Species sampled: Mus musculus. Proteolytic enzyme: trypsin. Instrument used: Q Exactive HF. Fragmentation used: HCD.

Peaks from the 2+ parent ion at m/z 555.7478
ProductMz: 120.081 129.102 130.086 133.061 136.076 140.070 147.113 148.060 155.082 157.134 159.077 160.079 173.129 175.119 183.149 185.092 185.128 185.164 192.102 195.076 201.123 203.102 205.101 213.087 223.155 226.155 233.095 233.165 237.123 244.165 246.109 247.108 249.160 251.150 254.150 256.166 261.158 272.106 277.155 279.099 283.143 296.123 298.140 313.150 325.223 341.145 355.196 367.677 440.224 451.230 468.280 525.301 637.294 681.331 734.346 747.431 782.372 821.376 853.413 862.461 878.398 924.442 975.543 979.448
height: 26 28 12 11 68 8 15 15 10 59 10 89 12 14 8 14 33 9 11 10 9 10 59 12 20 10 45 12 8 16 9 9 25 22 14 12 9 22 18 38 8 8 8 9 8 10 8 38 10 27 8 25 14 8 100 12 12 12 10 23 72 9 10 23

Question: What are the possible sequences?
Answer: MTGSPADRFE
Estimated confidence: 99%

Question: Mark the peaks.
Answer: 120.081 Imm-F, 148.060 y1, 205.101 a2, 233.095 b2, 246.109 int TGS, 272.106 b3-H2O, 313.150 int GSPA, 367.677 y6 2+, 440.224 int PADR, 451.230 y3, 637.294 y5, 734.346 y6, 821.376 y7, 878.398 y8, 979.448 y9

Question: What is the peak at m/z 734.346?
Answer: The peak at m/z 734.346 is the ion y6, which here means the last 6 residues (PADRFE), charge 1+.

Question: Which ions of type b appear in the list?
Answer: b2.

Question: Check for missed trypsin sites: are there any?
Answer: Cleavage did not occur after R8; the total is 1.

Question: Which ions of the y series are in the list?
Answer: y1, y3, y5, y6, y7, y8 and y9.